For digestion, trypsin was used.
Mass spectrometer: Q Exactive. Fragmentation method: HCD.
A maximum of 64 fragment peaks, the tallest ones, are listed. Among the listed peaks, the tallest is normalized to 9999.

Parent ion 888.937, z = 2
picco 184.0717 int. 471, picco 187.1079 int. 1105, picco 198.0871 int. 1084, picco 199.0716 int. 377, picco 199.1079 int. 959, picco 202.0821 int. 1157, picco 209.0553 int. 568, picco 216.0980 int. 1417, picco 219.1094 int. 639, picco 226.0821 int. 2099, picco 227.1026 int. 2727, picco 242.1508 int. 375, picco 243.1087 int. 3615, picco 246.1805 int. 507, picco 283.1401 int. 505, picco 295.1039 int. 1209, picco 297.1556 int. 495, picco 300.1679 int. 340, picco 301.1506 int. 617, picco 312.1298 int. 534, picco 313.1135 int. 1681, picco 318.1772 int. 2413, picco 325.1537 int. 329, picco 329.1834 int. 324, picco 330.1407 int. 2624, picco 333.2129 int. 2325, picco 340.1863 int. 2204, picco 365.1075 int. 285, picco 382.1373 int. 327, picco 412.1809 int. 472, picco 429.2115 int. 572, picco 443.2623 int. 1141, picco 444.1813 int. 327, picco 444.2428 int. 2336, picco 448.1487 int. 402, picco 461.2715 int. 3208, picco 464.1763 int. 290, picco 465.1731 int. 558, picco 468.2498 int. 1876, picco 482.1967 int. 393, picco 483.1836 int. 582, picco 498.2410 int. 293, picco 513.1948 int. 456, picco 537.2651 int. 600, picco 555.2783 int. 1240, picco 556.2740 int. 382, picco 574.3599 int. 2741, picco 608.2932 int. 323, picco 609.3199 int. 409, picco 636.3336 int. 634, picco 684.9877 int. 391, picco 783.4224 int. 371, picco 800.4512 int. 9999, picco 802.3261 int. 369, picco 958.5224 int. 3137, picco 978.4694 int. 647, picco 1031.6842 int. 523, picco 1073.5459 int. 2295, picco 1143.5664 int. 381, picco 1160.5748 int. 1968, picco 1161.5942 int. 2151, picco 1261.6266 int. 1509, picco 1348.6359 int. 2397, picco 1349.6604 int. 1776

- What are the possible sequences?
    VSNQSTSDGTPEIQSVK | near certain, 99%

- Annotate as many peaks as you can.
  {"184.07": "internal SN-18", "187.11": "b2", "198.09": "internal QS-18", "199.11": "internal TP", "202.08": "internal SN", "216.10": "internal QS", "227.10": "internal PE", "242.15": "internal IQ", "243.11": "internal NQ", "246.18": "y2", "283.14": "b3-18", "301.15": "b3", "312.13": "internal SNQ-18", "329.18": "internal IQS", "330.14": "internal SNQ", "333.21": "y3", "340.19": "internal PEI", "412.18": "b4-17", "429.21": "b4", "443.26": "y4-18", "444.24": "y4-17", "461.27": "y4", "555.28": "internal PEIQS", "574.36": "y5", "783.42": "y7-17", "800.45": "y7", "802.33": "b8-17", "958.52": "y9", "1073.55": "y10", "1160.57": "y11", "1261.63": "y12"}

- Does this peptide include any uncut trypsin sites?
  Zero.